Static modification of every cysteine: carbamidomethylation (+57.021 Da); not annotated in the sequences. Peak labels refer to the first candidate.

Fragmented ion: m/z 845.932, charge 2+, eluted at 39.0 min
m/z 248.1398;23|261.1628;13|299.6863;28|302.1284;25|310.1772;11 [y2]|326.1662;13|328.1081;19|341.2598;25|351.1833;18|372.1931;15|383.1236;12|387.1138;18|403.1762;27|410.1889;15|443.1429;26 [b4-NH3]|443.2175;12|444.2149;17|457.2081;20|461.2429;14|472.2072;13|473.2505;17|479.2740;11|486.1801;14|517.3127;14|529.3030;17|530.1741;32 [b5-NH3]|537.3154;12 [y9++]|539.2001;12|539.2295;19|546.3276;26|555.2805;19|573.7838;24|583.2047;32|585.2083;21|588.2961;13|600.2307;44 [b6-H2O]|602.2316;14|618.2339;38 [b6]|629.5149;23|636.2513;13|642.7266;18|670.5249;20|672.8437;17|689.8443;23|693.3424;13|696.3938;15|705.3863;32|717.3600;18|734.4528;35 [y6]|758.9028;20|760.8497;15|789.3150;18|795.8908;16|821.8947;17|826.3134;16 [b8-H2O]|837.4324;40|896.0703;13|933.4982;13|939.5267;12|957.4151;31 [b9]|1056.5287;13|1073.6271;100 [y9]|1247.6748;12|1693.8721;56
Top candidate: QSEDSAPEIPITIYK - low, 60%
Neutral mass: 1689.849 Da

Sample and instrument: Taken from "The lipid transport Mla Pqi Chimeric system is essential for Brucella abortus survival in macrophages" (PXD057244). Species: Brucella abortus. Recorded for this sample: material: cell lysate; extract: Strep-tag affinity pull-down of MpcA (MagStrep XT beads). Enzyme used for proteolysis: trypsin. Data acquired on timsTOF Pro.